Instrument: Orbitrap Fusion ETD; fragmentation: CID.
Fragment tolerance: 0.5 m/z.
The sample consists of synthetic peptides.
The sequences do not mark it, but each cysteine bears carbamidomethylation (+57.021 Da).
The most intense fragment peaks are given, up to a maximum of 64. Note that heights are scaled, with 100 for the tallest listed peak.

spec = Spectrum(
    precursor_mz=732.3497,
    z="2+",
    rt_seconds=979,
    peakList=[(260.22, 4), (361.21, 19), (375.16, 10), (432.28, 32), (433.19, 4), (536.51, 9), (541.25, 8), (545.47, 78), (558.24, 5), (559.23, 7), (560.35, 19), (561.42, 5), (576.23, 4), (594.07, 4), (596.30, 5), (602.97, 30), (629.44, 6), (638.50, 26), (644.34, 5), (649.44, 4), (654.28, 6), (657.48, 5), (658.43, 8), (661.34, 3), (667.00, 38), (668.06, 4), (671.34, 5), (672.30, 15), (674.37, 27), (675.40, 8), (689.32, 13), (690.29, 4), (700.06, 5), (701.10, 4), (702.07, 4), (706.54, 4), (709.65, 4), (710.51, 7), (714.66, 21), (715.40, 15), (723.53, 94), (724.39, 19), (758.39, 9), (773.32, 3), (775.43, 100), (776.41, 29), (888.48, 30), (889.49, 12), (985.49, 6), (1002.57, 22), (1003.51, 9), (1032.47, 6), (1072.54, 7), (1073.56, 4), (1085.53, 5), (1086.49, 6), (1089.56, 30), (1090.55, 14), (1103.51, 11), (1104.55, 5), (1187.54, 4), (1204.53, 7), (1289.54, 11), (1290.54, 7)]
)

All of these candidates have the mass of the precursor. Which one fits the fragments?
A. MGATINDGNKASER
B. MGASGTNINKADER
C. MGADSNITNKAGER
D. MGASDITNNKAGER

Answer: C

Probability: 0.99
Marked peaks: b3 (260.22); y3 (361.21); b4 (375.16); y4 (432.28); y4 iso1 (433.19); y10-H2O²⁺ (536.51); y10²⁺ (545.47); b6-H2O (558.24); b6-NH3 (559.23); y5 (560.35); y5 iso1 (561.42); b6 (576.23); y11²⁺ (602.97); y12²⁺ (638.50); a7 (661.34); y13²⁺ (667.00); b7-H2O (671.34); b7-NH3 (672.30); y6 (674.37); y6 iso1 (675.40); b7 (689.32); b7 iso1 (690.29); precursor-H2O²⁺ (723.53); y7-NH3 (758.39); b8-NH3 (773.32); y7 (775.43); y7 iso1 (776.41); y8 (888.48); y8 iso1 (889.49); y9-NH3 (985.49); y9 (1002.57); y9 iso1 (1003.51); b10 (1032.47); y10-NH3 (1072.54); y10-NH3 iso1 (1073.56); b11-H2O (1085.53); b11-NH3 (1086.49); y10 (1089.56); y10 iso1 (1090.55); b11 (1103.51); b11 iso1 (1104.55); y11-NH3 (1187.54); y11 (1204.53); b13 (1289.54); b13 iso1 (1290.54)